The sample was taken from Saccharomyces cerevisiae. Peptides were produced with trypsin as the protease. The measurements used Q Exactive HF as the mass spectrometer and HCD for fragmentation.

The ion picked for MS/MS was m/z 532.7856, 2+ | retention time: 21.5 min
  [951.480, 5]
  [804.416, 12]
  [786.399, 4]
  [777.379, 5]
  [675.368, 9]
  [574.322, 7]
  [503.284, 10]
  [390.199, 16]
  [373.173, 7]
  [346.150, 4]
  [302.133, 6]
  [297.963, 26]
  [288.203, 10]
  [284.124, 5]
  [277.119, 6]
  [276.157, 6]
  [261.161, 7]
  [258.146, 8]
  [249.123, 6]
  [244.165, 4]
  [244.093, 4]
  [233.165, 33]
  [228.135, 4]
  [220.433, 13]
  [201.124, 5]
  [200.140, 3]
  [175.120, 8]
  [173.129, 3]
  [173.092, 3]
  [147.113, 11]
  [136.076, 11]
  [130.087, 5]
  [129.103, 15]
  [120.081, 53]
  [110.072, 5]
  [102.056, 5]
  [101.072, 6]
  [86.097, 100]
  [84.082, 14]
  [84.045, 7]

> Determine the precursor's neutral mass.
A neutral mass of 1063.557 Da follows from (m/z − 1.00728) × 2.

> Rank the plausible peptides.
* IFETALNEK | 99%

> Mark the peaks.
147.113 (y1), 276.157 (y2), 503.284 (y4), 574.322 (y5), 804.416 (y7), 951.480 (y8), 261.161 (b2), 390.199 (b3), 675.368 (b6), 129.103 (y1-H2O), 130.087 (y1-NH3), 258.146 (y2-H2O), 373.173 (y3-NH3), 786.399 (y7-H2O), 233.165 (a2), 173.092 (int TA), 200.140 (int LN-CO), 228.135 (int LN), 244.093 (int NE), 249.123 (int FE-CO), 277.119 (int FE), 284.124 (int ETA-H2O), 302.133 (int ETA), 84.045 (E-H2O immonium), 84.082 (K-NH3 immonium), 86.097 (L/I immonium), 102.056 (E immonium), 120.081 (F immonium)

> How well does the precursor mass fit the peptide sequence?
By calculation the m/z is 532.7848, which means an error of +1.6 ppm.

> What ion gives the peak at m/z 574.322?
m/z 574.322 is y5: the last 5 residues (ALNEK), charge 1+.

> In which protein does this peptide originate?
DNA-directed RNA polymerase I subunit RPA190 (RPA190, P10964), residues 251 to 259.